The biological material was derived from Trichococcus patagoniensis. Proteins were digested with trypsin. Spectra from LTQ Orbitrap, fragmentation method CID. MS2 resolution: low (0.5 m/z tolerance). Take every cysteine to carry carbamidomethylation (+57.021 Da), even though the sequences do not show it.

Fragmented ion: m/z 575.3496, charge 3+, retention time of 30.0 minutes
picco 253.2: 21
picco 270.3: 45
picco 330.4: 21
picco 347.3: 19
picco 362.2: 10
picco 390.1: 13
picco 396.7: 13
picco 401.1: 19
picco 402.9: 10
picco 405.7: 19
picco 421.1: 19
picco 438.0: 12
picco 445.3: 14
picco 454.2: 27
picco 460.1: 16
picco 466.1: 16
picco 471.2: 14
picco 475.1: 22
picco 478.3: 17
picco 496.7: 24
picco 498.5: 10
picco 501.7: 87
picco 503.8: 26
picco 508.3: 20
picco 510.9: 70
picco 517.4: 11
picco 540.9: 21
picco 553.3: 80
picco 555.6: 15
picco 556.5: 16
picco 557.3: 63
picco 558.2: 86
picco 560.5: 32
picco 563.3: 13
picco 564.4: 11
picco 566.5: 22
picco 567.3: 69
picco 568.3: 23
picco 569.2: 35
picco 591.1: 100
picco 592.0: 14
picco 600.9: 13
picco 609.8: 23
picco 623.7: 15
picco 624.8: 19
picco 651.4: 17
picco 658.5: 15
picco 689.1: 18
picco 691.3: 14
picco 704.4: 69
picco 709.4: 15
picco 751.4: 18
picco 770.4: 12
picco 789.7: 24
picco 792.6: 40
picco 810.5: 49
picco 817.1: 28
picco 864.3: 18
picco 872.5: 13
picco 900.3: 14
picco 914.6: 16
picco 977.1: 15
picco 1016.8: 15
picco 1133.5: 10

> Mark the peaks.
347.3	y3 +TAR
478.3	y4 +M
591.1	y5 +I
704.4	y6 +I
914.6	y8 +PI
508.3	y9++ +T
270.3	b2 +LR
466.1	b4 +PV
709.4	b6 +KD
810.5	b7 +T
405.7	b7++
454.2	b8++ +P
510.9	b9++ +I
1133.5	b10 +I
567.3	b10++
253.2	b2-NH3
691.3	b6-H2O
460.1	y4-H2O or b12+++
569.2	precursor-H2O+++
592.0	y5 iso1

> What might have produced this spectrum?
  LRPVKDTPIIIMTAR 0.99